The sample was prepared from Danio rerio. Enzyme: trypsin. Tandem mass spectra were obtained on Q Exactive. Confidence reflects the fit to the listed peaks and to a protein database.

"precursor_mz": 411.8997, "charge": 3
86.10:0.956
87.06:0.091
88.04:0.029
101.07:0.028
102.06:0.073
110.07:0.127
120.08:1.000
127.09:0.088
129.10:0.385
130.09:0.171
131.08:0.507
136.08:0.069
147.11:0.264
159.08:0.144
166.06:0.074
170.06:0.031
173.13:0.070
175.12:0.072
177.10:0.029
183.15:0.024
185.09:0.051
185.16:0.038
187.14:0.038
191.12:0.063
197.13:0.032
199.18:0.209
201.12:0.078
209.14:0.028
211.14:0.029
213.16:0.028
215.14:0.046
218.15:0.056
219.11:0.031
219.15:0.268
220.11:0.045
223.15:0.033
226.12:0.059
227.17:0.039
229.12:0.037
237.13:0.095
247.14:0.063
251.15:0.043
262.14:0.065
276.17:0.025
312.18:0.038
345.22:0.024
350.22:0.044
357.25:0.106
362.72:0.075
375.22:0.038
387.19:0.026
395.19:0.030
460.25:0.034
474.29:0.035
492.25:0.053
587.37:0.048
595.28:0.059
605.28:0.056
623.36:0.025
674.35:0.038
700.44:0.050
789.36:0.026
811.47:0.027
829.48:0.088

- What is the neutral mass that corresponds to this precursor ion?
  Neutral mass = 3 × (m/z − 1.00728) = 1232.677 Da.

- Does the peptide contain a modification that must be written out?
  The answer is no.

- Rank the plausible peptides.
  SAFVETNKPIK (99%)

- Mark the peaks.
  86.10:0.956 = immonium L/I
87.06:0.091 = immonium N
88.04:0.029 = ?
101.07:0.028 = ?
102.06:0.073 = immonium E
110.07:0.127 = ?
120.08:1.000 = immonium F
127.09:0.088 = ?
129.10:0.385 = y1-H2O
130.09:0.171 = y1-NH3
131.08:0.507 = a2
136.08:0.069 = ?
147.11:0.264 = y1
159.08:0.144 = b2
166.06:0.074 = ?
170.06:0.031 = ?
173.13:0.070 = ?
175.12:0.072 = ?
177.10:0.029 = ?
183.15:0.024 = int(PI-CO)
185.09:0.051 = ?
185.16:0.038 = ?
187.14:0.038 = ?
191.12:0.063 = int(AF-CO)
197.13:0.032 = ?
199.18:0.209 = ?
201.12:0.078 = int(VE-CO)
209.14:0.028 = ?
211.14:0.029 = int(PI)
213.16:0.028 = ?
215.14:0.046 = ?
218.15:0.056 = ?
219.11:0.031 = int(AF)
219.15:0.268 = int(FV-CO)
220.11:0.045 = ?
223.15:0.033 = ?
226.12:0.059 = ?
227.17:0.039 = ?
229.12:0.037 = int(VE)
237.13:0.095 = ?
247.14:0.063 = int(FV)
251.15:0.043 = ?
262.14:0.065 = ?
276.17:0.025 = ?
312.18:0.038 = ?
345.22:0.024 = ?
350.22:0.044 = ?
357.25:0.106 = y3
362.72:0.075 = ?
375.22:0.038 = ?
387.19:0.026 = ?
395.19:0.030 = ?
460.25:0.034 = ?
474.29:0.035 = ?
492.25:0.053 = ?
587.37:0.048 = ?
595.28:0.059 = ?
605.28:0.056 = ?
623.36:0.025 = ?
674.35:0.038 = ?
700.44:0.050 = y6
789.36:0.026 = ?
811.47:0.027 = y7-H2O
829.48:0.088 = y7

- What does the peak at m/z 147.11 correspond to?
  At m/z 147.11: y1, corresponding to the last residue (K), charge 1+.

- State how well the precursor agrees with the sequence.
  The calculated m/z equals 411.8994; accordingly, the error equals +0.6 ppm.

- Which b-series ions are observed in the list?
  b2.

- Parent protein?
  Titin isoform X1 (ttn.1, A0AC58GHJ4), residues 11671 to 11681.